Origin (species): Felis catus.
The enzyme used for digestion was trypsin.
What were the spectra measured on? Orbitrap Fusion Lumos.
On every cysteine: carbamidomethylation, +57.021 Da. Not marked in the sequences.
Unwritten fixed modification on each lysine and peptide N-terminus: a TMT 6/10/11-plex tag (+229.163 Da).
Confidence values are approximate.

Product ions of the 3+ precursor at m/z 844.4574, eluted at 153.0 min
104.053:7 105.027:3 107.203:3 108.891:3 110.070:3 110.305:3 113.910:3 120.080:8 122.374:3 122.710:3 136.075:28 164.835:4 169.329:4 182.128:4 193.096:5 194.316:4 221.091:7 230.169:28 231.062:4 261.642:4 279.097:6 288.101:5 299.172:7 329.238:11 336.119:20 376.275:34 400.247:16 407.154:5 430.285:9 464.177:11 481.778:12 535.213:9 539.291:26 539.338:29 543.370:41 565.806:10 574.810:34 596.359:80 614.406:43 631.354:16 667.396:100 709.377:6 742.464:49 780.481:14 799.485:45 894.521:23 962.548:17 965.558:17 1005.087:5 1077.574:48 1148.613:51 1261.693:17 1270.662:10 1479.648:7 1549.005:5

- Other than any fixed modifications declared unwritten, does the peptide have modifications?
  No, none to report.

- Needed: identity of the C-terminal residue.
  Lysine, symbol K.

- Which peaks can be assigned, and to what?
  * 104.05 = immonium M
* 136.08 = immonium Y
* 193.10 = internal GY-CO
* 221.09 = internal GY
* 230.17 = tag ion
* 279.10 = internal YD
* 299.17 = internal ANI
* 329.24 = b1
* 336.12 = internal GYD
* 376.28 = y1
* 407.15 = internal GYDA
* 430.29 = b2
* 464.18 = internal QGYD
* 539.34 = y2
* 543.37 = b3
* 596.36 = y3
* 614.41 = b4
* 667.40 = y4
* 742.46 = b5
* 780.48 = y5
* 799.49 = b6
* 894.52 = y6
* 962.55 = b7
* 965.56 = y7
* 1077.57 = b8
* 1148.61 = b9
* 1261.69 = b10
* 1270.66 = y10

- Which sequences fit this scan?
  VTIAQGYDALSSMANIAGYK (prob. 99%)

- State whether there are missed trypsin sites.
  None present.

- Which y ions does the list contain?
  y1, y2, y3, y4, y5, y6, y7 and y10.

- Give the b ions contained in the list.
  b1, b2, b3, b4, b5, b6, b7, b8, b9 and b10.

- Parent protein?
  proton-translocating NAD(P)(+) transhydrogenase (NNT, A0ABI7ZK95), residues 185 to 204.